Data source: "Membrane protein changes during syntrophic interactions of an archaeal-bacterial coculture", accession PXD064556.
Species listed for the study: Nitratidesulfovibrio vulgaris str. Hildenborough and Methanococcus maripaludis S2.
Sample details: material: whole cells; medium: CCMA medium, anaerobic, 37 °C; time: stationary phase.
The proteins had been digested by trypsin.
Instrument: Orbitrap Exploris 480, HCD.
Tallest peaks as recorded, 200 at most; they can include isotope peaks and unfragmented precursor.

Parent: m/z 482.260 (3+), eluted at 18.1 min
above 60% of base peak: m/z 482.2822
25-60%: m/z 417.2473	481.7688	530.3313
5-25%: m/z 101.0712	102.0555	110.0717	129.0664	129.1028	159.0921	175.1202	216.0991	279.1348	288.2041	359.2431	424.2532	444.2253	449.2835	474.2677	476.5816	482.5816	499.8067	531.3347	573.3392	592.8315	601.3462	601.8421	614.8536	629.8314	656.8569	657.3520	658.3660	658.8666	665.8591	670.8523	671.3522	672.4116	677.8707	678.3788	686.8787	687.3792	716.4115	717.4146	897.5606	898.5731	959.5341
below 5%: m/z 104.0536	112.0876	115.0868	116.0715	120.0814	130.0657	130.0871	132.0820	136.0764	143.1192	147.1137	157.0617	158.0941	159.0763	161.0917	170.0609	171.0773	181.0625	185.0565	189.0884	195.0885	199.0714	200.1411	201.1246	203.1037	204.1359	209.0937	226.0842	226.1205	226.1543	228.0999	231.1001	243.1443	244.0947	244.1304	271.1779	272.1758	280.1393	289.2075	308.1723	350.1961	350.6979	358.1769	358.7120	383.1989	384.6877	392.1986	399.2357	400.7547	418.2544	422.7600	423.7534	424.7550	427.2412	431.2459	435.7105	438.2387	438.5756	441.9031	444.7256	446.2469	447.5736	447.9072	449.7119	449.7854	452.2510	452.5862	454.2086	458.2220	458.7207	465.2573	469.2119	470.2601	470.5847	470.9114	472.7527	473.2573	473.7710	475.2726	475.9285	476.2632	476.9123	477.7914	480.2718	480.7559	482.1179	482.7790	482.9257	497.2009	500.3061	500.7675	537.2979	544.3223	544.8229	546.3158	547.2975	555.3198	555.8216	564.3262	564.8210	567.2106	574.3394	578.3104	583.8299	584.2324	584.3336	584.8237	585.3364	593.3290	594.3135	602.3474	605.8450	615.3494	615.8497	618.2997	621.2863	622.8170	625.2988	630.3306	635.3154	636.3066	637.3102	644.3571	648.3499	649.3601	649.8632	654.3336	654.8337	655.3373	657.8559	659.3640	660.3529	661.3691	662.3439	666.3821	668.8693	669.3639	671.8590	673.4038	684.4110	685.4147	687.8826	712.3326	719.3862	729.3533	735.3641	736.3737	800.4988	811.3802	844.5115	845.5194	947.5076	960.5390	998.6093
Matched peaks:
m/z 175.1202: y_1
m/z 288.2041: y_2
m/z 417.2473: y_3
m/z 530.3313: y_4
m/z 716.4115: y_5
m/z 358.7120: y_5++
m/z 844.5115: y_6
m/z 422.7600: y_6++
m/z 959.5341: y_7
m/z 480.2718: y_7++
m/z 544.3223: y_8++
m/z 601.3462: y_9++
m/z 665.8591: y_10++
m/z 244.0947: b_2
m/z 729.3533: b_6
m/z 458.2220: b_7++
m/z 158.0941: y_1-NH3
m/z 271.1779: y_2-NH3
m/z 399.2357: y_3-H2O
m/z 350.1961: y_5-NH3++
m/z 592.8315: y_9-NH3++
m/z 656.8569: y_10-H2O++
m/z 657.3520: y_10-NH3++
m/z 226.0842: b_2-H2O
m/z 469.2119: b_4-NH3
m/z 584.2324: b_5-NH3
m/z 712.3326: b_6-NH3
m/z 449.7119: b_7-NH3++
m/z 216.0991: a_2
m/z 476.2632: precursor-H2O+++
m/z 476.5816: precursor-NH3+++
m/z 358.1769: internal-NKD
m/z 102.0555: immonium E
m/z 112.0876: immonium R-NH3
m/z 159.0921: immonium W
m/z 289.2075: y_2 13C
m/z 350.6979: y_5-NH3++ 13C
m/z 418.2544: y_3 13C
m/z 458.7207: b_7++ 13C
m/z 476.9123: precursor-NH3+++ 13C
m/z 531.3347: y_4 13C
m/z 544.8229: y_8++ 13C
m/z 593.3290: y_9-NH3++ 13C
m/z 601.8421: y_9++ 13C
m/z 602.3474: y_9++ 13C2
m/z 657.8559: y_10-NH3++ 13C
m/z 717.4146: y_5 13C
m/z 845.5194: y_6 13C
m/z 960.5390: y_7 13C
Shortlist: {"NENKDKWIELR": "high, 99%"}
Modified residues: none | Calculated mass: 1443.7470 Da | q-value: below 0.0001 | Source protein: Conserved hypothetical archaeal protein (MMP1070, Q6LYC1) | Neutral mass: 1443.758 Da | Order not fixed by the main ion series: none